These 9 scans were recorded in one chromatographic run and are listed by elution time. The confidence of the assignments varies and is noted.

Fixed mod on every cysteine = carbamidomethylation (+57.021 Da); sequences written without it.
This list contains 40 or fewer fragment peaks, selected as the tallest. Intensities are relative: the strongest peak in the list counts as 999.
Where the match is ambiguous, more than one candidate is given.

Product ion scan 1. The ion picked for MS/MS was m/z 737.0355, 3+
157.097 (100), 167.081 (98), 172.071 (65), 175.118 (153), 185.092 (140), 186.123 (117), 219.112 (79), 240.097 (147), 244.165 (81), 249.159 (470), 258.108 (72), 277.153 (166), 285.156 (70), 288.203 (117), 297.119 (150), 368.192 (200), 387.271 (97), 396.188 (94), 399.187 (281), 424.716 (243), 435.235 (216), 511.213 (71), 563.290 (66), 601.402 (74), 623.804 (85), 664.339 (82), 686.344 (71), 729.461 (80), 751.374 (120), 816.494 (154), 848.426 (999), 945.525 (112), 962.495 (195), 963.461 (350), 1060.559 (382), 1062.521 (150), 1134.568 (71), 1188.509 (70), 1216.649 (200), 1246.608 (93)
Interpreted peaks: 175.12 y1 +R | 435.24 y3 +PY | 563.29 y4 +Q | 664.34 y5 +T | 751.37 y6 +S | 848.43 y7 +P | 424.72 y7^2 | 963.46 y8 +D | 1062.52 y9 +V | 1246.61 y11 +PS | 623.80 y11^2 | 277.15 b2 +YL | 368.19 b6^2 | 962.50 b8 +LN | 249.16 a2 | 157.10 internal-PS-28 | 167.08 internal-PS-18 | 185.09 internal-PS | 399.19 internal-PSVD
Best candidate: YLTNKDLNPSVDPSTQPYR at M+1 [very high]
Formula: C97H150N26O33
Monoisotopic mass: 2207.0859 Da

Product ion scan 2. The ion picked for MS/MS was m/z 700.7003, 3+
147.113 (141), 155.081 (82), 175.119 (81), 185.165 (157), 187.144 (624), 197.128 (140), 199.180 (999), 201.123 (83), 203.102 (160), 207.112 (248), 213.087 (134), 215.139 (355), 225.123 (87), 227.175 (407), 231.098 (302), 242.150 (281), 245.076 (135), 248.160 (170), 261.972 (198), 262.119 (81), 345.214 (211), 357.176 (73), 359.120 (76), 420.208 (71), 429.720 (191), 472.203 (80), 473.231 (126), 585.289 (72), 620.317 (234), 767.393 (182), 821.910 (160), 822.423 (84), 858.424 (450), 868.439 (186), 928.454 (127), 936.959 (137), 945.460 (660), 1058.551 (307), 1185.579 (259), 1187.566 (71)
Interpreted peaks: 175.12 y1 +R | 858.42 y7 | 429.72 y7^2 | 945.46 y8 +S | 473.23 y8^2 | 1058.55 y9 +L | 821.91 y14^2 | 936.96 y16^2 +TE | 227.18 b2 +LL | 928.45 b8 | 199.18 a2 | 187.14 internal-LT-28 | 197.13 internal-LT-18 | 201.12 internal-LS | 203.10 internal-TE-28 | 213.09 internal-TE-18 | 215.14 internal-LT | 231.10 internal-TE | 245.08 internal-DE | 357.18 internal-ENL | 359.12 internal-DEN | 472.20 internal-IDEN
Best candidate: LLTEIDENLLSPEEAKER at M+1 [high]
Formula: C90H151N23O34
Monoisotopic mass: 2098.0794 Da

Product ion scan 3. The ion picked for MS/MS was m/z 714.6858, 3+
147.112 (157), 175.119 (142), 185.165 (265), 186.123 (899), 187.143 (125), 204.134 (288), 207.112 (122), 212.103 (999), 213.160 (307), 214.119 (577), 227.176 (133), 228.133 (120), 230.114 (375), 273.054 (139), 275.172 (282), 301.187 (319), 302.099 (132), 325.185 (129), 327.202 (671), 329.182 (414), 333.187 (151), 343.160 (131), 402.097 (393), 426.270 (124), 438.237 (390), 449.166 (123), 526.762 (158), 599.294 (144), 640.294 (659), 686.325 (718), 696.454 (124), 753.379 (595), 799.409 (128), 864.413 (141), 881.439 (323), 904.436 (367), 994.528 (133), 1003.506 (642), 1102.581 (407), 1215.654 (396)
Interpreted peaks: 147.11 y1 +K | 204.13 y2 +G | 275.17 y3 +A | 438.24 y4 +Y | 640.29 y6 +SD | 753.38 y7 +L | 881.44 y8 +Q | 994.53 y9 +I | 230.11 b3 +GTA | 329.18 b4 +V | 186.12 y2-18 | 864.41 y8-17 | 212.10 b3-18 | 301.19 a4 | 302.10 internal-N(+0.98)GE | 449.17 internal-N(+0.98)GEF
Best candidate: GTAVIN(+0.98)GEFQEIQLSDYAGK at M+1 [high] or GTAVINGEFQ(+0.98)EIQLSDYAGK at M+1 [very low]
Formula: C94H145N23O34
Monoisotopic mass: 2140.0324 Da

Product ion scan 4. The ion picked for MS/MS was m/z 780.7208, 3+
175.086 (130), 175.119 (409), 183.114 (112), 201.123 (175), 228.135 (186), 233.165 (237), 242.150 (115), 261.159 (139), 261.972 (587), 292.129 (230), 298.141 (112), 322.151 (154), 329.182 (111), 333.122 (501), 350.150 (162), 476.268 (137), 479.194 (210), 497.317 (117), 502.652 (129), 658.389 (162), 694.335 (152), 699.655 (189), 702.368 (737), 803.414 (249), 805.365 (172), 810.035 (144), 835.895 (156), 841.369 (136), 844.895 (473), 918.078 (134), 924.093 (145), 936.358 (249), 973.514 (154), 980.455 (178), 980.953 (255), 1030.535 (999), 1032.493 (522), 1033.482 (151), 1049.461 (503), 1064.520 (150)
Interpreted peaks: 476.27 y4 | 702.37 y6 +PE | 803.41 y7 +T | 973.51 y9 +GL | 1030.54 y10 +G | 936.36 b8 | 1049.46 b9 +I | 228.14 internal-IGG | 329.18 internal-GGLT
Best candidate: DGQQTDYQIFIGGLTPEISEK at M+1 [high]
Formula: C103H159N25O37
Monoisotopic mass: 2338.1329 Da

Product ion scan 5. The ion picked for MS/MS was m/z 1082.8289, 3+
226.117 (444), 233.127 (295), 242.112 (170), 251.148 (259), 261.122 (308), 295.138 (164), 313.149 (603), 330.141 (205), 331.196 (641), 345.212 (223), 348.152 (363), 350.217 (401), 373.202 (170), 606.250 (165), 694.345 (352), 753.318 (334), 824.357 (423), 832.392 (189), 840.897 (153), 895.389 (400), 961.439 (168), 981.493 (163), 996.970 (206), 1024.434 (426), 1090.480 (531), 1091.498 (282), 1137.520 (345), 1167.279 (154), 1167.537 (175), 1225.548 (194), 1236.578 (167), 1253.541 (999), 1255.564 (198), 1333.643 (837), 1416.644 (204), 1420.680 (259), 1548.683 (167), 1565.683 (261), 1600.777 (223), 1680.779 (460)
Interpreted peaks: 331.20 y3 +PSK | 606.25 y5 +CD | 753.32 y6 +F | 824.36 y7 +A | 895.39 y8 +A | 1024.43 y9 +E | 1137.52 y10 +I | 1236.58 y11 +V | 1333.64 y12 +P | 1420.68 y13 +S | 1680.78 y15 +PY | 840.90 y15^2 | 996.97 y18^2 +PQS | 251.15 b2 +IH | 350.22 b3 +V | 832.39 b7 | 961.44 b8 +E | 1090.48 b9 +E | 1253.54 b10 +Y | 1565.68 b13 +PQS | 1167.54 b20-17^2 | 1225.55 a10 | 226.12 internal-PQ | 233.13 internal-YP-28 | 261.12 internal-YP | 295.14 internal-PQS-18 | 313.15 internal-PQS | 330.14 internal-SPY-18 | 348.15 internal-SPY
Best candidate: IHVYFGDEEYPQSPYSPVIEAAFCDPSK at M+1 [very high]
Formula: C149H209N33O47S
Monoisotopic mass: 3244.4699 Da

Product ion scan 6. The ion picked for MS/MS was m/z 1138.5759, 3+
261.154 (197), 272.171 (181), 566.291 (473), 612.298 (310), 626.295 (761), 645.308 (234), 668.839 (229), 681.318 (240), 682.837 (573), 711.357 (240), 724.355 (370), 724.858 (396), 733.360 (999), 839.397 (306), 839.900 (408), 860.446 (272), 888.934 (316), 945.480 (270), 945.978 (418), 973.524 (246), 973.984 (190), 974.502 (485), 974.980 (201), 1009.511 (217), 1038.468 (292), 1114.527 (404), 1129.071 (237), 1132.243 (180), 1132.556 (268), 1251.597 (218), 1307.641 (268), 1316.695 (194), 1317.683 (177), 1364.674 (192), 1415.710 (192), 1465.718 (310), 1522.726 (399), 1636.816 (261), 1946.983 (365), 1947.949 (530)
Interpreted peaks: 261.15 y2 +NK | 566.29 y5 +TGF | 681.32 y6 +D | 1038.47 y9 +EEV | 1307.64 y12 +GLV | 1522.73 y15 +GSA | 1114.53 b11 | 626.30 b12^2 +H | 1364.67 b13 +L | 682.84 b13^2 | 1465.72 b14 +T | 733.36 b14^2 | 839.40 b16^2 +PD | 888.93 b17^2 +V | 945.48 b18^2 +L | 973.98 b19^2 +G | 724.36 b7-18 | 1129.07 b23-18^2 | 839.90 b16^2 iso1 | 945.98 b18^2 iso1
Best candidate: SLGCRPAASVDHLTPDVLGSAGLVEEVDTGFNK at M+2 [high]
Formula: C146H235N41O51S
Monoisotopic mass: 3410.6776 Da

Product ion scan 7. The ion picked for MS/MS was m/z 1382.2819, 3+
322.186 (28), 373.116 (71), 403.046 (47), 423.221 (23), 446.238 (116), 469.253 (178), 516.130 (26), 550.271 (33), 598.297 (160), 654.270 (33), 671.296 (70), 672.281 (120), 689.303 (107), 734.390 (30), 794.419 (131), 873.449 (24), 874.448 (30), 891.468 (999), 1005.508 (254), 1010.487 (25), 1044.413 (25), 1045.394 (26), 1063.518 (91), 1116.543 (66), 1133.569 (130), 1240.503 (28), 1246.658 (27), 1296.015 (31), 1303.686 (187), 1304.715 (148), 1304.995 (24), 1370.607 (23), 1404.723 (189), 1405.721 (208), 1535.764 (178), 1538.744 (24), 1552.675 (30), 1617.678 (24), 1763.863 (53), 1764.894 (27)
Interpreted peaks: 322.19 y2 +FR | 469.25 y3 +F | 598.30 y4 +E | 794.42 y6 +PV | 891.47 y7 +P | 446.24 y7^2 | 1005.51 y8 +N | 1133.57 y9 +Q | 1246.66 y10 +L | 1303.69 y11 +G | 1404.72 y12 +T | 1535.76 y13 +M | 689.30 b6 | 874.45 y7-17 | 1116.54 y9-17 | 671.30 b6-18 | 672.28 b6-17 | 1617.68 b28-17^2 | 373.12 internal-PCD | 423.22 internal-PPVE | 1405.72 y12 iso1
Best candidate: QTDKSEPCDLM(+15.99)FFGSDDNFENIMTGLQNPPVEFFR at M+3 [moderate] or QTDKSEPCDLMFFGSDDNFENIM(+15.99)TGLQNPPVEFFR at M+3 [very low]
These differ only in where the modification sits.

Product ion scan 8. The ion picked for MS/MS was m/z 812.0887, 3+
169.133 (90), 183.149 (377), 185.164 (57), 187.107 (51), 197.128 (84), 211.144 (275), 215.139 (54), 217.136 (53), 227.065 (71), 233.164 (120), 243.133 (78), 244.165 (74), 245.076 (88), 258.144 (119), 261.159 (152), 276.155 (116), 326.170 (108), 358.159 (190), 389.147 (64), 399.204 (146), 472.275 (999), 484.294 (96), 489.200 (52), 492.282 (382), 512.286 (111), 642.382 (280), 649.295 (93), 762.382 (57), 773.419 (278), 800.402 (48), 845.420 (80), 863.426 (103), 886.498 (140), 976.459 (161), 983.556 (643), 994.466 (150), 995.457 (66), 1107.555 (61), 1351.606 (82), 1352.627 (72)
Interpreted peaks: 276.16 y2 +EK | 472.28 y4 +PV | 642.38 y6 +GI | 773.42 y7 +M | 886.50 y8 +L | 983.56 y9 +P | 492.28 y9^2 | 261.16 b2 +LF | 649.30 b5 +ICD | 762.38 b6 +L | 863.43 b7 +T | 994.47 b8 +M | 1107.56 b9 +L | 258.14 y2-18 | 845.42 b7-18 | 976.46 b8-18 | 233.16 a2 | 169.13 internal-VP-28 | 183.15 internal-PL-28 | 197.13 internal-VP | 211.14 internal-PL | 215.14 internal-LT | 227.07 internal-ED-18 | 243.13 internal-LE | 245.08 internal-ED | 326.17 internal-PVE | 358.16 internal-LED | 389.15 internal-ICD | 399.20 internal-PLMG | 489.20 internal-MLED | 512.29 internal-PLMGI
Best candidate: LFICDLTMLEDVPLMGIPVEK at M+1 [very high]
Formula: C110H181N23O32S3
Monoisotopic mass: 2432.2405 Da

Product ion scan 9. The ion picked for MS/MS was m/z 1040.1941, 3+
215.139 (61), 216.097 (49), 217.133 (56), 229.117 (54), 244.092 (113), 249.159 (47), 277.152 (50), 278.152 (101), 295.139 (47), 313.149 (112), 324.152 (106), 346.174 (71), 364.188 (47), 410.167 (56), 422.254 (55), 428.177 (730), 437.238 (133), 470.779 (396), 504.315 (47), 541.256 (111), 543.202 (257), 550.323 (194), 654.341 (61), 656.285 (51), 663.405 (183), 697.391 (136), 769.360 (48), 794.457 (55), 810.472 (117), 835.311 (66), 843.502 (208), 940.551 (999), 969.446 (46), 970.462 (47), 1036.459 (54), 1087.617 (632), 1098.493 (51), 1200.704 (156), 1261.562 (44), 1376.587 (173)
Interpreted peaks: 278.15 y2 +MK | 504.32 y4 +LI | 843.50 y7 +PEL | 422.25 y7^2 | 940.55 y8 +P | 470.78 y8^2 | 1087.62 y9 +F | 1200.70 y10 +I | 277.15 b2 +LY | 364.19 b3 +S | 969.45 b8 | 1098.49 b9 +E | 1261.56 b10 +Y | 1376.59 b11 +D | 346.17 b3-18 | 249.16 a2 | 216.10 internal-SQ | 229.12 internal-DL | 244.09 internal-QD | 295.14 internal-PSQ-18 | 313.15 internal-PSQ | 324.15 internal-PPE | 428.18 internal-DPSQ | 437.24 internal-PPEL | 550.32 internal-PPELL | 654.34 internal-PSQDLI | 663.41 internal-PPELLI | 697.39 internal-PELLIM
Best candidate: LYSLSEFEEYDPSQDLIFPPELLIMK at M+2 [high]
Formula: C146H218N28O45S
Monoisotopic mass: 3115.5352 Da

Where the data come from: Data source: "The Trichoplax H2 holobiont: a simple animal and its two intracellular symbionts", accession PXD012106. Source organism: Trichoplax sp. H2. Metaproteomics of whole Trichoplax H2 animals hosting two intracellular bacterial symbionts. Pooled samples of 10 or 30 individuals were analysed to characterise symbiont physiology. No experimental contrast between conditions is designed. FASP digestion of pooled Trichoplax (10 or 30 animals), 0.8-3 ug peptide, nanoLC 75 cm C18 column with 460 min gradient, Q Exactive Plus. The sample: material: whole animals. The sample was digested using trypsin. How were the ions fragmented? By HCD.